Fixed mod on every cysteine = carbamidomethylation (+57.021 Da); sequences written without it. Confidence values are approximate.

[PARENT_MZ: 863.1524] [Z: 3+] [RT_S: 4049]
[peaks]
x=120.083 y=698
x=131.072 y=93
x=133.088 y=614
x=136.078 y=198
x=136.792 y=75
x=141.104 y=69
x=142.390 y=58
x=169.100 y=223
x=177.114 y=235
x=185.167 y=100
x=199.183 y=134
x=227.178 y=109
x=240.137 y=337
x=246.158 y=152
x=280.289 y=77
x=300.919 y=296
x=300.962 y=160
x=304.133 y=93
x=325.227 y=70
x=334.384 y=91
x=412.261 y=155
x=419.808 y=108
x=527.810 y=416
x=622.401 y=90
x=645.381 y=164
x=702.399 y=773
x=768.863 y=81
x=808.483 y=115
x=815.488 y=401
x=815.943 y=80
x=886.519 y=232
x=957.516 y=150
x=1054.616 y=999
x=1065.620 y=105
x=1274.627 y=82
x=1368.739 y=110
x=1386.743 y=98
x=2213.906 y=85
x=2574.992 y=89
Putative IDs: {"LIGQPLWGSIGYTFPAALGSQLAAR": 0.99}
Formula: C121H187N31O32
Intensity explained: 67%
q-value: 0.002
Neutral mass: 2586.435 Da
Fragment assignments:
  120.083 immonium F
  136.078 immonium Y
  141.104 int(PA-CO)
  169.100 int(PA)
  199.183 a2
  227.178 b2
  240.137 int(PAA)
  246.158 y2
  412.261 b4
  527.810 y11 2+
  622.401 b6
  645.381 y6
  702.399 y7
  808.483 b7
  815.488 y8
  886.519 y9
  1054.616 y11
  1065.620 b10
  1368.739 b13-H2O

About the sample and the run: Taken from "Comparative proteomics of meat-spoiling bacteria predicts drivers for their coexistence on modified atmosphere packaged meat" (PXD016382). Experimental condition: material: bacterial cells; medium: meat simulation medium; time: exponential growth phase. Proteins were subjected to digestion with trypsin. MS2 spectra: HCD, acquired on Q Exactive HF-X.